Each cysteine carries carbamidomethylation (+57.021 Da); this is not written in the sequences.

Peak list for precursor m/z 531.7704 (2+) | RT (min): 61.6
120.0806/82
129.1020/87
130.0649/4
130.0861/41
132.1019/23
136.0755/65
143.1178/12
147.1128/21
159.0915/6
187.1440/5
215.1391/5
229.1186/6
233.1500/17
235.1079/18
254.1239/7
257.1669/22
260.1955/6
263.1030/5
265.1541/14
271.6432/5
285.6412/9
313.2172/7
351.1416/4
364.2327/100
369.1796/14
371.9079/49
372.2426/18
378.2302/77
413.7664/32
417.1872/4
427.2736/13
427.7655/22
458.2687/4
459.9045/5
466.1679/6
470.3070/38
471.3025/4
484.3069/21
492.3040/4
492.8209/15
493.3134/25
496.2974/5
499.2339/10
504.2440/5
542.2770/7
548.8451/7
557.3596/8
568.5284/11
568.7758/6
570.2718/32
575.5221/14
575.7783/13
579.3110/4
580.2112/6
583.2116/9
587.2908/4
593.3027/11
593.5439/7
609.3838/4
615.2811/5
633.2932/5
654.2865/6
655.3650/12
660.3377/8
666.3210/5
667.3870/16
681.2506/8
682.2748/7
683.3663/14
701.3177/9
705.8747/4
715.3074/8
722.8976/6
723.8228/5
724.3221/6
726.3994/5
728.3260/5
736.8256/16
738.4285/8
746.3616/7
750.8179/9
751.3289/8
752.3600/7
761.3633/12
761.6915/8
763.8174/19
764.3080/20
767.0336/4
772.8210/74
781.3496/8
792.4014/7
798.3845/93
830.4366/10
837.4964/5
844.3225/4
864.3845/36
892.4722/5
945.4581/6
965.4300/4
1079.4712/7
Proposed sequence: NRNNALDFV - very strong, 98%
Elemental formula: C45H71N15O15; Calculated monoisotopic mass: 1061.5254 Da; Error: +0.8 ppm; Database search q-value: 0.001
Peak identities: b7 = 798.3845, immonium F = 120.0806, b5 = 570.2718, b6 = 683.3663, y2 = 265.1541, a6 = 655.3650, b4 = 499.2339, b5^2 = 285.6412, b7-NH3 = 781.3496, y6-H2O = 660.3377, y7 = 792.4014, b2-NH3 = 254.1239, a5 = 542.2770, b8 = 945.4581, b6-NH3 = 666.3210

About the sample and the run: The sample was obtained from Homo sapiens. The sample: material: L-PRF conditioned medium; extract: conditioned medium, 3 kDa ultrafiltration. Protease for the digest: trypsin. The peptide ions were fragmented by HCD; the mass spectrometer was LTQ Orbitrap Elite.